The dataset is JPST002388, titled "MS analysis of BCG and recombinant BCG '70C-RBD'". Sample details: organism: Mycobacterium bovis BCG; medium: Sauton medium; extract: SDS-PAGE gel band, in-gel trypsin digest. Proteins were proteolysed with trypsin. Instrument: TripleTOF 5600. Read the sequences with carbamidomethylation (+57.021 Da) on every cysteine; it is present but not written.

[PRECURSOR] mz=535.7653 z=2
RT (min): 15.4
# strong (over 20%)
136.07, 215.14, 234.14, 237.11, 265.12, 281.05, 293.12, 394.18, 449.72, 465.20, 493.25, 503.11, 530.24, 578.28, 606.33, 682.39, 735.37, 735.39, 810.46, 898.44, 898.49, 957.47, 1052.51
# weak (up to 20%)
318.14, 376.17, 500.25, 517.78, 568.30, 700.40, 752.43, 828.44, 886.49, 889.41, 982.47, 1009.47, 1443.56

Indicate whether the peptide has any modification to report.
No, none to report.

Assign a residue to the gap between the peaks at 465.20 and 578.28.
The residue matching the gap of 113.08 is leucine or isoleucine (L/I), residue mass 113.08.

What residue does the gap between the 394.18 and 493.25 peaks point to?
Difference 99.07, in line with valine (V) (residue mass 99.07).

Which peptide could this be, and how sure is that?
ATYEIVCSK [0.99]

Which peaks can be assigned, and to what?
136.07 = immonium Y, 265.12 = int TY, 318.14 = b3-H2O, 376.17 = y3-H2O, 394.18 = y3, 449.72 = y7^2+, 465.20 = b4, 493.25 = y4, 500.25 = y8^2+, 578.28 = b5, 606.33 = y5, 735.37 = y6, 898.44 = y7, 982.47 = y8-NH3

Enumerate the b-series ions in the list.
b4 and b5.

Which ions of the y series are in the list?
y3, y4, y5, y6, y7 and y8.

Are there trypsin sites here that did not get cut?
Missed sites: 0.